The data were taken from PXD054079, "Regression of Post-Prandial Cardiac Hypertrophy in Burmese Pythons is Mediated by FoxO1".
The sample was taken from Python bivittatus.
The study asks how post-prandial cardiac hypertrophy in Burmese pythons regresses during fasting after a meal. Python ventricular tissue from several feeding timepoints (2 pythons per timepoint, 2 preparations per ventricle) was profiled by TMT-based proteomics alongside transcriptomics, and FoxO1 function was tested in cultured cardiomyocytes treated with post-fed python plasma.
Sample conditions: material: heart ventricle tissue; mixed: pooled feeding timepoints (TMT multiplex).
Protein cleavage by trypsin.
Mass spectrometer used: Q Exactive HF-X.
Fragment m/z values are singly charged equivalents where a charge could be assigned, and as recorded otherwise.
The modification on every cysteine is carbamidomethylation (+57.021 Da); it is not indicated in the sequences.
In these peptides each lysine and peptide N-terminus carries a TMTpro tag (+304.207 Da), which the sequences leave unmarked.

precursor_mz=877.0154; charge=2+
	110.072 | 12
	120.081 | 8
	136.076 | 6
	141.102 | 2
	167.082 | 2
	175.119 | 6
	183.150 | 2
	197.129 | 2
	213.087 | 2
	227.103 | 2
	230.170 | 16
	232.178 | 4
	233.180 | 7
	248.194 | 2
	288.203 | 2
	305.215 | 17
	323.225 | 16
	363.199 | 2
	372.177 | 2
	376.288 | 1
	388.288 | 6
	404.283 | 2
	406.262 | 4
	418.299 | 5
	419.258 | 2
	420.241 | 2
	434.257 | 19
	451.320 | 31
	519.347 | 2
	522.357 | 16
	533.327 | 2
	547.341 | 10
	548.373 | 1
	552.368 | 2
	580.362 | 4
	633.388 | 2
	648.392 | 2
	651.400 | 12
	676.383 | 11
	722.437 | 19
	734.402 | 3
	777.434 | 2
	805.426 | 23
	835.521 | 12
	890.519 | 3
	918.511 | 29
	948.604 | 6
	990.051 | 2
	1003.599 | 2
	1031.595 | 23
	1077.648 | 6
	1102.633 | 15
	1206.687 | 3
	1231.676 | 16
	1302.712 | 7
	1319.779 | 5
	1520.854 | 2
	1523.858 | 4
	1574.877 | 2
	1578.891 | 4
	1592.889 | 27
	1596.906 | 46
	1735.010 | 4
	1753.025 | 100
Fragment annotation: {"y1 +K": 451.320, "y2 +A": 522.357, "y3 +E": 651.400, "y4 +A": 722.437, "y5 +L": 835.521, "y6 +L": 948.604, "y7 +E": 1077.648, "y8 +E": 1206.687, "y9 +I": 1319.779, "b1 +E": 434.257, "b2 +I": 547.341, "b3 +E": 676.383, "b4 +E": 805.426, "b5 +L": 918.511, "b6 +L": 1031.595, "b7 +A": 1102.633, "b8 +E": 1231.676, "b9 +A": 1302.712, "y3-H2O": 633.388, "a1": 406.262, "a2": 519.347, "a3": 648.392, "a4": 777.434, "a5": 890.519, "a6": 1003.599, "precursor": 1753.025, "IEE internal": 372.177, "intact tag": 305.215}
Top hit: EIEELLAEAK
Confidence in the match: 99%
PTMs: only the fixed ones | Molecular formula: C66[13C]14H135N13[15N]4O25 | Calculated monoisotopic mass: 1752.0166 Da | Intensity explained: 65% | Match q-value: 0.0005 | Protein: BTB/POZ domain-containing adapter for CUL3-mediated RhoA degradation protein 3 (KCTD10, A0A9F2R9J9) | Organism: Python bivittatus | Precursor neutral mass: 1752.016 Da